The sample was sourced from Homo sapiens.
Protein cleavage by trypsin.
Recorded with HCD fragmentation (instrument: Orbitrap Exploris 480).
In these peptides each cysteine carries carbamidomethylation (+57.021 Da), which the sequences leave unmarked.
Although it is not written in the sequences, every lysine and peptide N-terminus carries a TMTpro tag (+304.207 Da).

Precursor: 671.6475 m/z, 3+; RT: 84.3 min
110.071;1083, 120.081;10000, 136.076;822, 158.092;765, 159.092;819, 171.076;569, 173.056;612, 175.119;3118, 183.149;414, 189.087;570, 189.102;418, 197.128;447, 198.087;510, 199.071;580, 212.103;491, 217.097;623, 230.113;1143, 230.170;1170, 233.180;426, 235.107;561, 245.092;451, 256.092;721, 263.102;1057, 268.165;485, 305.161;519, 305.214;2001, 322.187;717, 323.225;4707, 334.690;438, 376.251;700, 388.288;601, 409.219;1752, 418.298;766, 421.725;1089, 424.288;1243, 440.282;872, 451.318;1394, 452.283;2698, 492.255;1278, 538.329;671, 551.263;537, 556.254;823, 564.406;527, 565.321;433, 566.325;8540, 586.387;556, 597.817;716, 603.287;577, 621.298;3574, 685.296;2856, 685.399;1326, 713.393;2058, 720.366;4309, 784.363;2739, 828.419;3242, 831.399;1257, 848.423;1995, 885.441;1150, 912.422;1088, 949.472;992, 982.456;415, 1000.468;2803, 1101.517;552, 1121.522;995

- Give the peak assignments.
  y1 175.119; y2 322.187; y3 409.219; y4 556.254; y5 685.296; y6 784.363; y7 912.422; b1 452.283; b2 566.325; b3 713.393; b4 828.419; b5 885.441; b6 1000.468; b7 1101.517; y1-NH3 158.092; y2-NH3 305.161; y4-CH4SO 492.255; y5-CH4SO 621.298; y6-CH4SO 720.366; y7-CH4SO 848.423; y8-CH4SO 949.472; y10-CH4SO 1121.522; b6-H2O 982.456; a1 424.288; a2 538.329; a3 685.399; internal N(deam)G 173.056; internal TQ-H2O 212.103; internal SF-H2O 217.097; internal TQ 230.113; internal SF 235.107; internal FN(deam) 263.102; imm F 120.081; intact tag 305.214

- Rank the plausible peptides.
  FNFN(deam)GDTQVEM(ox)SFR
Probability correct: 0.99

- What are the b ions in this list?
  b1, b2, b3, b4, b5, b6 and b7.

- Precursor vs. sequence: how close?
  Compared with the calculated m/z (671.6496), the error amounts to -3.2 ppm.

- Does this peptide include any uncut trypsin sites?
  The peptide contains none.